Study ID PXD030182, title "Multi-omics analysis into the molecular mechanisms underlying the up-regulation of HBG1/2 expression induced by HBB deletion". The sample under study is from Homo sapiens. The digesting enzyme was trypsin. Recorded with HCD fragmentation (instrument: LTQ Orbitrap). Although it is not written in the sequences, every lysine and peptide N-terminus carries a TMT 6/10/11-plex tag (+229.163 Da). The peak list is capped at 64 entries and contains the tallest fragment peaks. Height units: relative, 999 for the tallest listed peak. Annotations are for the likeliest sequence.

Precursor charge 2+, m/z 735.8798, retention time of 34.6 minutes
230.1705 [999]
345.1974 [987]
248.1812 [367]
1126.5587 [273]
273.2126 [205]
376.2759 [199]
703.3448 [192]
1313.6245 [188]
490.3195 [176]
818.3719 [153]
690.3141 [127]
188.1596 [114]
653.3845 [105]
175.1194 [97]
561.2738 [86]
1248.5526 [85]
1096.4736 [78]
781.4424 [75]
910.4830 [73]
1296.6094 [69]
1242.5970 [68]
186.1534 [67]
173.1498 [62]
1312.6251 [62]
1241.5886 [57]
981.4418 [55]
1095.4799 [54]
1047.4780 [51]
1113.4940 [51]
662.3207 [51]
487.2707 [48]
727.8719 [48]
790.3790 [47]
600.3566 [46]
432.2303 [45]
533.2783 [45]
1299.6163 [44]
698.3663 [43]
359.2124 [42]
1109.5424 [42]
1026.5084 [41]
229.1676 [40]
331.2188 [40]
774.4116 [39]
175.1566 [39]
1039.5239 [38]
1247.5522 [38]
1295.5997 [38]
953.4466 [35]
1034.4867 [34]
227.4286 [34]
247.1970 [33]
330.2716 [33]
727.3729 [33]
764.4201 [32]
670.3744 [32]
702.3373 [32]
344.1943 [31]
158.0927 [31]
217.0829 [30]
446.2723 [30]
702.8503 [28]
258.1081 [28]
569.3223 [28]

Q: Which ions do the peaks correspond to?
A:
- y1, 376.2759
- y2, 490.3195
- y3, 653.3845
- y4, 781.4424
- y5, 910.4830
- y6, 1039.5239
- y7, 1126.5587
- b1, 345.1974
- b2, 432.2303
- b3, 561.2738
- b4, 690.3141
- b5, 818.3719
- b6, 981.4418
- b7, 1095.4799
- y4-NH3, 764.4201
- y7-NH3, 1109.5424
- a3, 533.2783
- a4, 662.3207
- a5, 790.3790
- a6, 953.4466
- SE internal, 217.0829
- EQ internal, 258.1081
- tag ion, 230.1705

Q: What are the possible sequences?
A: N(+0.98)SEEQYNK
Confidence: firm, 99%